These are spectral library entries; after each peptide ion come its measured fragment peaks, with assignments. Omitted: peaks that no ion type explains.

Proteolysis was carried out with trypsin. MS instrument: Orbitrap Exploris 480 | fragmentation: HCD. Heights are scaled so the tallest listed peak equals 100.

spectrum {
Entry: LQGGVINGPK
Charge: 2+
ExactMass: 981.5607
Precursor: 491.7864
101.071 / 12 Q immonium
129.102 / 100 y1-H2O
130.086 / 34 y1-NH3
147.113 / 46 y1
225.123 / 11 b2-NH3
242.150 / 18 b2
244.165 / 14 y2
415.232 / 10 y4
528.315 / 11 y5
741.425 / 91 y8
852.457 / 19 y9-NH3
}
Confidence: 99%

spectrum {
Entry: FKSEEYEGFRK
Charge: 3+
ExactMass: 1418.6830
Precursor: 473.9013
102.055 / 22 E immonium
120.081 / 29 F immonium
129.102 / 100 y1-H2O
130.086 / 9 y1-NH3
136.075 / 19 Y immonium
147.113 / 16 y1
254.154 / 5 y4^2
276.171 / 4 b2
346.123 / 4 int. SEE
400.209 / 3 y6^2
455.721 / 3 y7-H2O^2
456.222 / 3 y7-NH3^2
507.303 / 17 y4
563.759 / 3 y9-H2O^2
572.765 / 24 y9^2
628.297 / 3 b10-H2O^2
636.346 / 13 y5
636.814 / 11 y10^2
784.345 / 3 b6
799.410 / 8 y6
928.451 / 6 y7
}
Confidence: 99%